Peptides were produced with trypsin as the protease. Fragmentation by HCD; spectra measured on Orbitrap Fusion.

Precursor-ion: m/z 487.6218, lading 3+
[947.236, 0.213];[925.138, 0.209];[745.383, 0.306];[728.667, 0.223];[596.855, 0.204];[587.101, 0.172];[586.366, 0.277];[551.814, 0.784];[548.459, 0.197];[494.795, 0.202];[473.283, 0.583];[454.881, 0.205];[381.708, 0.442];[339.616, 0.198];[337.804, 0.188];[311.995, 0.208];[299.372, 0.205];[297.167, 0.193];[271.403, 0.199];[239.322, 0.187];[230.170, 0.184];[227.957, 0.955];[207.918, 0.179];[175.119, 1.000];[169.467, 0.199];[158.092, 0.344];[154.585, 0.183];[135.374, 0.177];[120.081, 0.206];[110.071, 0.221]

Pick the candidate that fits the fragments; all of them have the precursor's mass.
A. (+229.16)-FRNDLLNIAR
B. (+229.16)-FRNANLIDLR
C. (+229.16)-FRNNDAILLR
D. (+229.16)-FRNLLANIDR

A, that is, (+229.16)-FRNDLLNIAR.

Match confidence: very strong
Identified fragments:
| m/z | ion |
|---|---|
| 120.08 | immonium F |
| 158.09 | y1-NH3 |
| 175.12 | y1 |
| 230.17 | intact tag |
| 381.71 | b4²⁺ |
| 473.28 | y4 |
| 494.80 | b6²⁺ |
| 551.81 | b7²⁺ |
| 586.37 | y5 |
| 745.38 | b4-NH3 |